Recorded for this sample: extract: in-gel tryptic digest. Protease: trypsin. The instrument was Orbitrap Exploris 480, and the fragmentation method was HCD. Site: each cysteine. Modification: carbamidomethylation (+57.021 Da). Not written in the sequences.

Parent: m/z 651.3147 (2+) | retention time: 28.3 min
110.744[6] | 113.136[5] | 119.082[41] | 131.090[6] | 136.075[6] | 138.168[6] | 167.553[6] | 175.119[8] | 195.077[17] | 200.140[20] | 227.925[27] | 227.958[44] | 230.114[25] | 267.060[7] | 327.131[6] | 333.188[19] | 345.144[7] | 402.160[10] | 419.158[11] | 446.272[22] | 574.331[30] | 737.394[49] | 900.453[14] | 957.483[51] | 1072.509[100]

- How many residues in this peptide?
  11 residues.

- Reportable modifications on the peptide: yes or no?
  None.

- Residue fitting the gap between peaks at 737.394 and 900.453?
  A difference of 163.059 is observed; it matches tyrosine (Y), residue mass 163.063.

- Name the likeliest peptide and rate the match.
  1) TQDGYYQITGR (prob. 90%)

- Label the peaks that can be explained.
  136.075 imm(Y)
175.119 y1
230.114 b2
327.131 b3-H2O
333.188 y3
345.144 b3
402.160 b4
446.272 y4
574.331 y5
737.394 y6
900.453 y7
957.483 y8
1072.509 y9

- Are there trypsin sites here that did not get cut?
  Count: 0.